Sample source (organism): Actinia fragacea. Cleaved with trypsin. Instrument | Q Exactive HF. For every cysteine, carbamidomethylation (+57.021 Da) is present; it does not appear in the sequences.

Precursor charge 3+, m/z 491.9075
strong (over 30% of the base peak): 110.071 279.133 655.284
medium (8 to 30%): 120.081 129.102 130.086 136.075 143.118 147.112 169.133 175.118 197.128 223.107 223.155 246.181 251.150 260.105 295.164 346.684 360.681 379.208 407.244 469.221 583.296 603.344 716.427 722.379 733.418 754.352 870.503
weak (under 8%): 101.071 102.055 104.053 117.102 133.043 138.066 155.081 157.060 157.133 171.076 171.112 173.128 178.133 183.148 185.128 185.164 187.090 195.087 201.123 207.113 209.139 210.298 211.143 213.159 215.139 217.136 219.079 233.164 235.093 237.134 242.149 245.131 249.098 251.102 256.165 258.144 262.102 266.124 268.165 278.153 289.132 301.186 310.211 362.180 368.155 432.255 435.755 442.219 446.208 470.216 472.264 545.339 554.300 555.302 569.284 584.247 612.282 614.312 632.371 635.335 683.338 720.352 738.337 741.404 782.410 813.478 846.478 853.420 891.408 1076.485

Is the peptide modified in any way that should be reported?
No, nothing to report.

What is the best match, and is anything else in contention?
#1 HIFGQHVADYMR [99%]

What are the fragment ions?
101.071 [imm Q]; 104.053 [imm M]; 110.071 [imm H]; 120.081 [imm F]; 136.075 [imm Y]; 175.118 [y1]; 223.155 [a2]; 251.150 [b2]; 289.132 [y2-NH3]; 360.681 [b6++]; 446.208 [y7++]; 469.221 [y3]; 470.216 [int. FGQH]; 555.302 [a5]; 583.296 [b5]; 584.247 [y4]; 612.282 [y10++]; 655.284 [y5]; 720.352 [b6]; 754.352 [y6]; 891.408 [y7]; 1076.485 [y9]